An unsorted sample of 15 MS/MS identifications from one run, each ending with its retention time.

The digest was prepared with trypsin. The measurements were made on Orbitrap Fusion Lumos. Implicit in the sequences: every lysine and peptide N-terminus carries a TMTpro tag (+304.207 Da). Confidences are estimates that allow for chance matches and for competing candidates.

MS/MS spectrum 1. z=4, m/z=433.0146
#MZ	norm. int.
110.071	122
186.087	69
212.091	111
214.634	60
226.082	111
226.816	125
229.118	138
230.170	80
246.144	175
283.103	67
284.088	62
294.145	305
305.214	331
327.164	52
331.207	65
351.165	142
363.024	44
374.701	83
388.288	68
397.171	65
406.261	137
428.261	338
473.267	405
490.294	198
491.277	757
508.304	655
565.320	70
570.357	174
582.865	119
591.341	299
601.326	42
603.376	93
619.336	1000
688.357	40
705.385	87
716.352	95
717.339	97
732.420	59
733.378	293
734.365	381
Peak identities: y3 +VGR (331.207), y4 +P (428.261), y4 2+ (214.634), y5 +H (565.320), b2 +AN (490.294), b3 +E (619.336), b4 +I (732.420), b5 2+ +K (582.865), b2-NH3 (473.267), b3-H2O (601.326), a3 (591.341), H immonium (110.071), cleaved tag (305.214)
Hits:
#1 ANEIKHPVGR	0.99
RT (min): 38.0

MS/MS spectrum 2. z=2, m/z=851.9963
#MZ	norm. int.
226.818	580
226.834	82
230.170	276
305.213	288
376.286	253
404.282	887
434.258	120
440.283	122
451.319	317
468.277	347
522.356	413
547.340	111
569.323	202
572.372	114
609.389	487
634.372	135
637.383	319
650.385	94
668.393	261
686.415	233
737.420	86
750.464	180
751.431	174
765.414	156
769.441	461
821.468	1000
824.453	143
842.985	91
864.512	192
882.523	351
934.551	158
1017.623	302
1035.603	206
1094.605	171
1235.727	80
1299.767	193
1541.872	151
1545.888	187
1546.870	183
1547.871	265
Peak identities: y1 +K (451.319), y3 +GT (609.389), y5 +PD (821.468), y6 +L (934.551), y7 +T (1035.603), b1 +Y (468.277), b2 +T (569.323), b3 +V (668.393), b4 +T (769.441), b5 +L (882.523), b7 +PD (1094.605), b3-H2O (650.385), b4-H2O (751.431), b5-H2O (864.512), a1 (440.283), precursor-H2O 2+ (842.985), cleaved tag (305.213)
Hits:
#1 YTVTLPDGTK	0.99
RT (min): 64.5

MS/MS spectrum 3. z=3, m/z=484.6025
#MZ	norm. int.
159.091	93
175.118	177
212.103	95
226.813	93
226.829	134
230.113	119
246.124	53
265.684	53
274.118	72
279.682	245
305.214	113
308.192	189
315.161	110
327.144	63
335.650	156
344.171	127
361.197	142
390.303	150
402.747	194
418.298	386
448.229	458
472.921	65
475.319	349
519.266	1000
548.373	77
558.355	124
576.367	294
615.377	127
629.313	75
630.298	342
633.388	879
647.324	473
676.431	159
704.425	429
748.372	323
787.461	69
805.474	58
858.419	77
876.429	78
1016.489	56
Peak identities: y1 +R (175.118), y2 +W (361.197), y3 +S (448.229), y4 +A (519.266), y5 +Q (647.324), y6 +T (748.372), y8 +GA (876.429), b1 +I (418.298), b2 +G (475.319), b3 +T (576.367), b4 +G (633.388), b5 +A (704.425), b6 +T (805.474), y2-NH3 (344.171), y5-H2O (629.313), y5-NH3 (630.298), y5-H2O 2+ (315.161), y8-H2O (858.419), y10-H2O (1016.489), b3-H2O (558.355), b4-H2O (615.377), b6-H2O (787.461), a1 (390.303), a3 (548.373), a5 (676.431), int TQ-H2O (212.103), int TQ (230.113), int SW-CO (246.124), int SW (274.118), W immonium (159.091), cleaved tag (305.214)
Hits:
#1 IGTGATQASWR	0.99
RT (min): 52.5

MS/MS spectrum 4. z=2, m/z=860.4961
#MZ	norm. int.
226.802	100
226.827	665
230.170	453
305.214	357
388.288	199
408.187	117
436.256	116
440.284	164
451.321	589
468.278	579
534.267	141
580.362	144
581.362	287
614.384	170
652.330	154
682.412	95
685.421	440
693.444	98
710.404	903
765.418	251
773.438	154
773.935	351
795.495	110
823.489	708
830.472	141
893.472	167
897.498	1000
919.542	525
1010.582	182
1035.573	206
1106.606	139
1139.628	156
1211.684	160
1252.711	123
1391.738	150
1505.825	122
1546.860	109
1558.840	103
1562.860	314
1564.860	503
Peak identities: y1 +K (451.321), y2 +Y (614.384), y3 +A (685.421), y5 +PD (897.498), y6 +L (1010.582), y7 +E (1139.628), y8 +I (1252.711), b1 +Y (468.278), b2 +I (581.362), b3 +E (710.404), b4 +L (823.489), b6 +PD (1035.573), b7 +A (1106.606), a1 (440.284), a3 (682.412), a4 (795.495), cleaved tag (305.214)
Hits:
#1 YIELPDAYK	0.99
Looks chimeric with: MSELQYGKIPELEK/3 at m/z 859.83, with y2 (580.362), b3 (652.330), y3 (693.444), b4 (765.418), b5 (893.472), y5 (919.542)
RT (min): 75.9

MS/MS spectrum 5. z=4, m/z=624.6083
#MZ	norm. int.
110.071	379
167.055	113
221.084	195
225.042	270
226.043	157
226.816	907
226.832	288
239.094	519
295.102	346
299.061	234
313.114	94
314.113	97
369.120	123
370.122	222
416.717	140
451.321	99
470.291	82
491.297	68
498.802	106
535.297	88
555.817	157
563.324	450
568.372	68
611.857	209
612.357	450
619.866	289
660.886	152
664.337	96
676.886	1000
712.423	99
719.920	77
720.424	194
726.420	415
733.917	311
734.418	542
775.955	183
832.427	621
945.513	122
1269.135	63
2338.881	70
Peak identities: y6 (664.337), y8 +PA (832.427), y8 2+ (416.717), y9 +I (945.513), b3 2+ +DKS (470.291), b4 2+ +G (498.802), b5 2+ +E (563.324), b6 2+ +I (619.866), b7 2+ +N (676.886), b8 2+ +V (726.420), b9 2+ +V (775.955)
Hits:
#1 DKSGEINVVIPAAVFDGR	0.99
RT (min): 81.2

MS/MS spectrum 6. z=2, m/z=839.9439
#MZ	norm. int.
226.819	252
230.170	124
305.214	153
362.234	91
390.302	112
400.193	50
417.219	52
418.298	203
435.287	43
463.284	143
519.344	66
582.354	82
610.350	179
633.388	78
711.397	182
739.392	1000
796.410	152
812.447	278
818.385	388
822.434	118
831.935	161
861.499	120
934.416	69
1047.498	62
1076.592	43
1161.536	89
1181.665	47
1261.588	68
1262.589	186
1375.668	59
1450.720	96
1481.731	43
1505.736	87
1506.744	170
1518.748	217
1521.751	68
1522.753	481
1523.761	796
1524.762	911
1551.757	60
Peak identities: y3 +NQR (417.219), y6 +NTW (818.385), y10 (1261.588), b1 +L (418.298), b2 +T (519.344), b3 +N (633.388), b5 +ID (861.499), b7 +NT (1076.592), y3-NH3 (400.193), a1 (390.302), cleaved tag (305.214)
Hits:
#1 LTNIDNTWNQR	0.99
RT (min): 62.4

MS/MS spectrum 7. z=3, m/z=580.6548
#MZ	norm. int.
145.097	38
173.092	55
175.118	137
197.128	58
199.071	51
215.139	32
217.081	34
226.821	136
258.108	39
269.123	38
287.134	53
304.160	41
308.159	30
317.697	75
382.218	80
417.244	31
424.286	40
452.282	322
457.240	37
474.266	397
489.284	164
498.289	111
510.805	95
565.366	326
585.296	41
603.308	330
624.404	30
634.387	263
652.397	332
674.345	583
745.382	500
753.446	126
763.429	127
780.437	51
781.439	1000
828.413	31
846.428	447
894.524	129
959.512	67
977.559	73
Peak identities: y1 +R (175.118), y2 +E (304.160), y3 +L (417.244), y4 +G (474.266), y5 +E (603.308), y6 +A (674.345), y7 +A (745.382), y8 +T (846.428), y9 +L (959.512), b1 +F (452.282), b2 +L (565.366), b3 +S (652.397), b4 +E (781.439), b5 +L (894.524), y2-NH3 (287.134), y4-NH3 (457.240), y5-H2O (585.296), y8-H2O (828.413), b3-H2O (634.387), b4-H2O (763.429), b6-H2O (977.559), a1 (424.286), a3 (624.404), a4 (753.446), int TA-CO (145.097), int TA (173.092), int LT-H2O (197.128), int SE-H2O (199.071), int LT (215.139), int SE (217.081), int AEG (258.108)
Hits:
#1 FLSELTAAEGLER	0.99
RT (min): 86.1

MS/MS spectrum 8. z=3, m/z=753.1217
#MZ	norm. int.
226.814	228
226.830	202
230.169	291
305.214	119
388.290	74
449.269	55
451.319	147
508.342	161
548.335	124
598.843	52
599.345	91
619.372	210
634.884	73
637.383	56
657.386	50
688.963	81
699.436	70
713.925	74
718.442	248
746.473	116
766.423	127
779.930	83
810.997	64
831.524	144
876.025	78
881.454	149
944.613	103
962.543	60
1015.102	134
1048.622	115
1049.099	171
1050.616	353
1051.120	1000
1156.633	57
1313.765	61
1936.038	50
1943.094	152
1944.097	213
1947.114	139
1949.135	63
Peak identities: y1 +K (451.319), y2 +G (508.342), y3 +E (637.383), y4 +E (766.423), y5 +D (881.454), y6 +K (1313.765), y6 2+ (657.386), y7 2+ +I (713.925), b2 +GS (449.269), b3 +V (548.335), b4 +A (619.372), b5 +V (718.442), b6 +L (831.524), b7 +I (944.613), b8 2+ +K (688.963), b9 2+ +D (746.473), b10 2+ +E (810.997), cleaved tag (305.214)
Hits:
#1 GSVAVLIKDEEGK	0.99
RT (min): 70.0

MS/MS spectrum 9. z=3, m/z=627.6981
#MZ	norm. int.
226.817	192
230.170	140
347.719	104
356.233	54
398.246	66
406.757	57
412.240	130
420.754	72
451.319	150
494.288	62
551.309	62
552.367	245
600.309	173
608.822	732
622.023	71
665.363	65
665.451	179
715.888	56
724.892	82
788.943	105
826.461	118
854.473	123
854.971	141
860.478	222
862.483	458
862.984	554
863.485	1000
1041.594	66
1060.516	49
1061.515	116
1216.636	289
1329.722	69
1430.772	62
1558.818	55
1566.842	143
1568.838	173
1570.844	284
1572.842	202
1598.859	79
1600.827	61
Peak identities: y1 +K (451.319), y2 +T (552.367), y3 +I (665.451), y7 (1041.594), b3 2+ +RLH (356.233), b4 2+ +E (420.754), b5 2+ +F (494.288), b7 2+ +GG (551.309), b8 +D (1216.636), b8 2+ (608.822), b9 +I (1329.722), b9 2+ (665.363), b10 +T (1430.772), b10 2+ (715.888), b3-NH3 2+ (347.719), b4-NH3 2+ (412.240), b8-NH3 2+ (600.309), precursor-NH3 3+ (622.023)
Hits:
#1 RLHEFGGDITK	0.99
RT (min): 50.0

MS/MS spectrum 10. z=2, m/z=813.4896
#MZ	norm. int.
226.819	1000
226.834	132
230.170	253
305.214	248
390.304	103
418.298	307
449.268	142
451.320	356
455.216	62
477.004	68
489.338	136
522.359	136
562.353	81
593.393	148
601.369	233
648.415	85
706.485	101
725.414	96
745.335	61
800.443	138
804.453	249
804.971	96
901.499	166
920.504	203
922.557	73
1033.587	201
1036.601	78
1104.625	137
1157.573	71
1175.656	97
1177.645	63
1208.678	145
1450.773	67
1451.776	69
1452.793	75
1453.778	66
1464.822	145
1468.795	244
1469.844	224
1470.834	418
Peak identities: y1 +K (451.320), y2 +A (522.359), y3 +A (593.393), y4 +L (706.485), y6 +SE (922.557), y7 +N (1036.601), y9 +AT (1208.678), b1 +I (418.298), b2 +A (489.338), b6 (920.504), b7 +L (1033.587), b8 +A (1104.625), b9 +A (1175.656), a1 (390.304), precursor-NH3 2+ (804.971), cleaved tag (305.214)
Hits:
#1 IATNSELAAK	0.99
RT (min): 55.7

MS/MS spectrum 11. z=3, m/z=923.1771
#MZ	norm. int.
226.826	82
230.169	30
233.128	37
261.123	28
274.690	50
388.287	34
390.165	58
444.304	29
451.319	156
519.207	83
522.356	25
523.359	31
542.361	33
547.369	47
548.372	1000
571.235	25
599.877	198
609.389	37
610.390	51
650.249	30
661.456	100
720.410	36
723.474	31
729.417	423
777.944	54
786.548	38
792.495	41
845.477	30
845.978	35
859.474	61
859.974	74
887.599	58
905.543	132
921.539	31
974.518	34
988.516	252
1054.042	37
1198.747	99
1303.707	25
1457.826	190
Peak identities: y1 +K (451.319), y2 +P (548.372), y2 2+ (274.690), y3 +I (661.456), y4 +M (792.495), y5 +E (921.539), b4 (786.548), b5 +T (887.599), b5 2+ (444.304), b7 2+ +PV (542.361), b8 +D (1198.747), b8 2+ (599.877), b11 +GSD (1457.826), b11 2+ (729.417), b12 2+ +P (777.944), b13 2+ +Y (859.474), b15 2+ +EE (988.516), b16 2+ +M (1054.042), b11-H2O 2+ (720.410), int PY-CO (233.128), int PY (261.123), int PYE (390.165), int PYEE (519.207), int PVDGSD (571.235), int PYEEM (650.249), b13 2+ M+1 (859.974)
Hits:
#1 RLVITPVDGSDPYEEMIPK	0.99
RT (min): 79.5

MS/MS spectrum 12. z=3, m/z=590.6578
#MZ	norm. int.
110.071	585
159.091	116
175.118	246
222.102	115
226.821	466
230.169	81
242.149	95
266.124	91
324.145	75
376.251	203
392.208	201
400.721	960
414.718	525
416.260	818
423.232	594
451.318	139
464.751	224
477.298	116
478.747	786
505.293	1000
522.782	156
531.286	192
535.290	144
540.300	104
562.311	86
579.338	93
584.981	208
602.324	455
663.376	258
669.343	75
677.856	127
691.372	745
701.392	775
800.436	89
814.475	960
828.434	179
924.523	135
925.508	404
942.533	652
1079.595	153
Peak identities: y1 +R (175.118), y3 +LQ (416.260), y4 +D (531.286), y5 +A (602.324), y6 +V (701.392), y7 +L (814.475), y8 +Q (942.533), y9 +H (1079.595), y9 2+ (540.300), b1 +A (376.251), b2 +E (505.293), b3 +W (691.372), b4 +H (828.434), b4 2+ (414.718), b5 2+ +Q (478.747), b6 2+ +L (535.290), b9 2+ +VAD (677.856), y8-H2O (924.523), y8-NH3 (925.508), b9-NH3 2+ (669.343), a2 (477.298), a3 (663.376), a4 (800.436), precursor-NH3 3+ (584.981), int QL (242.149), int HQ (266.124), int WH (324.145), H immonium (110.071), W immonium (159.091)
Hits:
#1 AEWHQLVADLQR	0.99
RT (min): 74.6

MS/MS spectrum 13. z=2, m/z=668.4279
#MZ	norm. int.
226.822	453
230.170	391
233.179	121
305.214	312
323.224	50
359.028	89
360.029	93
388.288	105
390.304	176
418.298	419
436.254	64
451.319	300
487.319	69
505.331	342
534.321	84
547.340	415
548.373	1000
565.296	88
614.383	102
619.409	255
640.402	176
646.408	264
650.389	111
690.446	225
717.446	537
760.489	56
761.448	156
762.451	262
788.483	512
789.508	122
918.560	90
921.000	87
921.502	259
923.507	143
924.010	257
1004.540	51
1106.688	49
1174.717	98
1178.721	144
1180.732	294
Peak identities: y1 +K (451.319), y2 +P (548.373), y3 +A (619.409), y4 +A (690.446), y5 +V (789.508), y6 +E (918.560), b1 +I (418.298), b2 +E (547.340), b3 +V (646.408), b4 +A (717.446), b5 +A (788.483), a1 (390.304), a5 (760.489), cleaved tag (305.214)
Hits:
#1 IEVAAPK	0.99
RT (min): 57.5

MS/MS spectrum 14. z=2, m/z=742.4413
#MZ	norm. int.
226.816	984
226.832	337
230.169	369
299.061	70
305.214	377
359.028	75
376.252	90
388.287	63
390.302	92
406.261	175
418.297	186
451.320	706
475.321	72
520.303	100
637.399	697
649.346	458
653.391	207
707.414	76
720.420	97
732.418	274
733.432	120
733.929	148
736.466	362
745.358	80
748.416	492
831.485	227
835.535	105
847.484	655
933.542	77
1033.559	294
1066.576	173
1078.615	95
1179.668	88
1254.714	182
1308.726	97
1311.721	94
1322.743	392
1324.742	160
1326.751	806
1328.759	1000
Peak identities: y1 +K (451.320), y2 +W (637.399), y3 +V (736.466), y4 +V (835.535), y6 +NE (1078.615), b1 +T (406.261), b2 +N (520.303), b3 +E (649.346), b4 +V (748.416), b5 +V (847.484), b6 +W (1033.559), a4 (720.420), precursor-H2O 2+ (733.432), precursor-NH3 2+ (733.929), cleaved tag (305.214)
Hits:
#1 TNEVVWK	0.99
RT (min): 61.7

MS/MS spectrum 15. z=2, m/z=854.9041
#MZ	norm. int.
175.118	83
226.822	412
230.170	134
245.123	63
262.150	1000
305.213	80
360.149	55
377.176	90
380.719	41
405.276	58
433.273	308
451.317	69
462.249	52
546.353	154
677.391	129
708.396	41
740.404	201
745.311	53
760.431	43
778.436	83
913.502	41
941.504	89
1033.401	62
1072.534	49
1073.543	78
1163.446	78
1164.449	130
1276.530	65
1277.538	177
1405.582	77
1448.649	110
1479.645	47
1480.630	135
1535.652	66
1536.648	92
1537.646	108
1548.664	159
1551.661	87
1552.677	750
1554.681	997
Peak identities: y1 +R (175.118), y2 +S (262.150), y3 +D (377.176), y9 (1163.446), y10 +L (1276.530), b1 +Q (433.273), b2 +L (546.353), b3 +M (677.391), b4 +T (778.436), b5 +Y (941.504), b6 +M (1072.534), y2-NH3 (245.123), y3-NH3 (360.149), b4-H2O (760.431), a1 (405.276), a5 (913.502), cleaved tag (305.213)
Hits:
#1 QLMTYMMEDSR	0.99
RT (min): 74.5